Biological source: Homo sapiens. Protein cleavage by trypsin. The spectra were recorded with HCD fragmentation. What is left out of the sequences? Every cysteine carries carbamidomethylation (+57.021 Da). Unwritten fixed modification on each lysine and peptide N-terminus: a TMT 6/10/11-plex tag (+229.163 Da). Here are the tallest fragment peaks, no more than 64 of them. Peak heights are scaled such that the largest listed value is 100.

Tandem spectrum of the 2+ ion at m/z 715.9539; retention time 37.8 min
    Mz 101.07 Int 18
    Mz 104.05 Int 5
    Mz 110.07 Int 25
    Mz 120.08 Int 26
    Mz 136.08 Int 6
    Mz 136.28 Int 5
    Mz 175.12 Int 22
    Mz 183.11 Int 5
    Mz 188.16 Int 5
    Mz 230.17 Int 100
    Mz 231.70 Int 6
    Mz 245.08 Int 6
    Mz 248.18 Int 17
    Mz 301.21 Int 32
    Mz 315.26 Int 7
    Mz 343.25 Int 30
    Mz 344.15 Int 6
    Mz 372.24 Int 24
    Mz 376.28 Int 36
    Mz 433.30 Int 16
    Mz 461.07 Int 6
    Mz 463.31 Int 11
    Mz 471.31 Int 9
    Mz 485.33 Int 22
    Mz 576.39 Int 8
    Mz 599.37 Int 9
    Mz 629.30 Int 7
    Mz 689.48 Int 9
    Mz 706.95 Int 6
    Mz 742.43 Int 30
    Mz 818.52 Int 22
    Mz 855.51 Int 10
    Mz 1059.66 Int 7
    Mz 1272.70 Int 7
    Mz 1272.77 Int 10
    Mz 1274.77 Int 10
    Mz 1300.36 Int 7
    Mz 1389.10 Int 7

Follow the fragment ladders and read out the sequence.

A neutral mass of 1429.893 Da follows from the precursor at m/z 715.9539 with charge 2+.

Take water plus a proton (19.018) as the start and read the y series from the C-terminus:
y1 376.28: +357.26 = K(+229.16)
y2 463.31: +87.03 = S
y3 576.39: +113.08 = L/I
y4 689.48: +113.09 = L/I
y5 818.52: +129.04 = E
y7 1059.66: +241.14 = a gap that fits L/I + Q (order open)
Gap from the last y ion to MH+: 371.24 = tentatively A + A, after taking off the terminal +229.16

b series, read from the N-terminus, starting from a proton (1.007):
b1 301.21: +300.20 = A with the terminal +229.16
b2 372.24: +71.03 = A
b3 485.33: +113.09 = L/I
b5 742.43: +257.10 = a gap that fits A + W, or C(+57.02) + P, or E + Q (order open)
b6 855.51: +113.08 = L/I
The gap from the last b ion to the whole peptide (MH+, less water) is 557.38, which corresponds to residues left unassigned

Across the two ladders, b 485.33 to the complement of y 818.52: 128.06 = Q

The matched peptide is AALQELLSK, calculated mass 1429.891 Da. The steps do not tell L from I, so the letters chosen there are not shown by the ladders.

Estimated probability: 99%
Peak labels:
* 230.17 = intact tag
* 376.28 = y1
* 301.21 = b1
* 742.43 = b5
* 372.24 = b2
* 485.33 = b3
* 818.52 = y5
* 101.07 = immonium Q
* 463.31 = y2
* 855.51 = b6
* 689.48 = y4
* 576.39 = y3
* 1059.66 = y7
* 706.95 = precursor-H2O^2